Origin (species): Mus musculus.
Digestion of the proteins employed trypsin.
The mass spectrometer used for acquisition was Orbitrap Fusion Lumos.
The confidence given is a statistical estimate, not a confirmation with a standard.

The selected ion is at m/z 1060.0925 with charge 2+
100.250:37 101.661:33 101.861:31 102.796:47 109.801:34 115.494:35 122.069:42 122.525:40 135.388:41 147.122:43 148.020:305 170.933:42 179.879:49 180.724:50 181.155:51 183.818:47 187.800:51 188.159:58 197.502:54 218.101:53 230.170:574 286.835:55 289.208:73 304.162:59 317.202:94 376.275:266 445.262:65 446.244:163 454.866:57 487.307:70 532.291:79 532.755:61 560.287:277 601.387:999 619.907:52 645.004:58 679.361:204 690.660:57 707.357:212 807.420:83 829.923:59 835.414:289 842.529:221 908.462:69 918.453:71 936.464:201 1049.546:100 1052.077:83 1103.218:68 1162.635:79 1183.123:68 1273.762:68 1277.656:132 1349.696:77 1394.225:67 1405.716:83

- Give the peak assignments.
  - tag ion, 230.170
- a1, 289.208
- b1, 317.202
- y1, 376.275
- b2, 446.244
- y2-NH3, 487.307
- a3, 532.291
- b3, 560.287
- y3, 601.387
- a4, 679.361
- b4, 707.357
- a5, 807.420
- b5, 835.414
- y6, 842.529
- a6, 908.462
- b6-H2O, 918.453
- b6, 936.464
- b7, 1049.546
- b8, 1162.635
- b9, 1277.656
- b11, 1405.716

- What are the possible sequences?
  [TMT6plex]-SENFQTLLDAGLPQK[TMT6plex]
Est. probability: 99%
Runners-up: -

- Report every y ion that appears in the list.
  y1, y3 and y6.

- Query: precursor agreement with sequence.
  Theory gives m/z 1060.0936; the error is then -1.0 ppm.